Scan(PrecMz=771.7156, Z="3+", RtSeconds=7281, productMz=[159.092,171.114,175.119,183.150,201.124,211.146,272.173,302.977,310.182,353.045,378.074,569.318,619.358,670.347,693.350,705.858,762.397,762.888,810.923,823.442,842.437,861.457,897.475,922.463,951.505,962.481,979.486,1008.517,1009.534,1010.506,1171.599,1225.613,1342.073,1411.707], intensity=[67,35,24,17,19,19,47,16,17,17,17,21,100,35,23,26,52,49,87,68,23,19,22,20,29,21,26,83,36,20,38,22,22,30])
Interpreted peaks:
175.119,y(1)+ +R
619.358,y(5)+
310.182,y(5)++
823.442,y(7)+ +GF
951.505,y(8)+ +Q
1008.517,y(9)+ +G
1171.599,y(10)+ +Y
922.463,b(8)+
979.486,b(9)+ +G
Top hit: TKPDYFAVGYYGQGFPSFLR, 90%
Modified residues: none; Molecular formula: C112H153N25O29; Calculated monoisotopic mass: 2312.1266 Da; Matched intensity: 35%; Bonds covered: 8 of 19; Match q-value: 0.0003; Source protein: Dedicator of cytokinesis protein 2 (Dock2, Q8C3J5); Position in protein: 1337-1356; Species: Mus musculus; Measured neutral mass: 2312.125 Da; Order taken from the database: T1-V8, G14-F15, P16-L19

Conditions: The sample originates from Mus musculus. Protein cleavage by trypsin. Spectra from Orbitrap Exploris 480, fragmentation method HCD.